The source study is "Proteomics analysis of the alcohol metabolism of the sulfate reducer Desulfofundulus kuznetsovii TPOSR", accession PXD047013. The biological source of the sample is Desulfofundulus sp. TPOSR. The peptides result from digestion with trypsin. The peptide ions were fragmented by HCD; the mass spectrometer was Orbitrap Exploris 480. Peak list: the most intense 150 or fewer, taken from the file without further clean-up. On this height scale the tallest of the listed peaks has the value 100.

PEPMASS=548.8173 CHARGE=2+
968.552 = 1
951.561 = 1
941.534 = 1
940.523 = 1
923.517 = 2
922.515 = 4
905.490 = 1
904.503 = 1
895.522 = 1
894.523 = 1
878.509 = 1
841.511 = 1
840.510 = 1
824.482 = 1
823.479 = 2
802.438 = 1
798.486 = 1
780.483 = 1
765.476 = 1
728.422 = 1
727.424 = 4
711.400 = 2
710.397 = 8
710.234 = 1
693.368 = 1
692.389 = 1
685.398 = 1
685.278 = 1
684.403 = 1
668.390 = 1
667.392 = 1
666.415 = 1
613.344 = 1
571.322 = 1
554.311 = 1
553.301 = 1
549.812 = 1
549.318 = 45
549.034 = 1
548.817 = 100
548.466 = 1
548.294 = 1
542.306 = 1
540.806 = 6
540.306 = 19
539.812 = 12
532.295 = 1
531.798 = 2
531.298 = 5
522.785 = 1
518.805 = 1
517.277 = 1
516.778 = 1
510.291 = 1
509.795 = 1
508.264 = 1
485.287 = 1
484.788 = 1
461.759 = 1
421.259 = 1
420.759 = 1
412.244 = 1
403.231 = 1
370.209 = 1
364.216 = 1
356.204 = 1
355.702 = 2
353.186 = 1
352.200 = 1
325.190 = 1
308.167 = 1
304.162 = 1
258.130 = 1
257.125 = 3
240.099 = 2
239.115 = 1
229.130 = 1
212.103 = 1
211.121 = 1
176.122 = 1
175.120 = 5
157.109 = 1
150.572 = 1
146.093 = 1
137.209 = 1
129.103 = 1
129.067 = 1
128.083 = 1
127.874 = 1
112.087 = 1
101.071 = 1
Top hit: QQIPARVER (near certain)
PTMs: none | Calculated mass: 1095.6149 Da | Bonds covered: 6 of 8 | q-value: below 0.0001 | From protein: Carbon monoxide dehydrogenase (SAMN02745219_00981, A0A1M6DNC7) | Neutral mass: 1095.620 Da | Residues whose order the peaks leave open: P4-R6
Matched peaks: 175.120 (y1), 304.162 (y2), 403.231 (y3), 727.424 (y6), 364.216 (y6^2), 840.510 (y7), 420.759 (y7^2), 484.788 (y8^2), 257.125 (b2), 370.209 (b3), 922.515 (b8), 461.759 (b8^2), 157.109 (y1-H2O), 542.306 (y4-NH3), 613.344 (y5-NH3), 710.397 (y6-NH3), 355.702 (y6-NH3^2), 823.479 (y7-NH3), 412.244 (y7-NH3^2), 239.115 (b2-H2O), 240.099 (b2-NH3), 352.200 (b3-H2O), 353.186 (b3-NH3), 904.503 (b8-H2O), 905.490 (b8-NH3), 101.071 (a1), 229.130 (a2), 894.523 (a8), 539.812 (parent-H2O^2), 540.306 (parent-NH3^2), 548.817 (parent^2), 112.087 (imm. R-NH3), 176.122 (y1 isotope), 258.130 (b2 isotope), 356.204 (y6-NH3^2 isotope), 421.259 (y7^2 isotope), 485.287 (y8^2 isotope), 540.806 (parent-NH3^2 isotope), 549.318 (parent^2 isotope), 711.400 (y6-NH3 isotope), 728.422 (y6 isotope), 824.482 (y7-NH3 isotope), 841.511 (y7 isotope), 895.522 (a8 isotope), 923.517 (b8 isotope)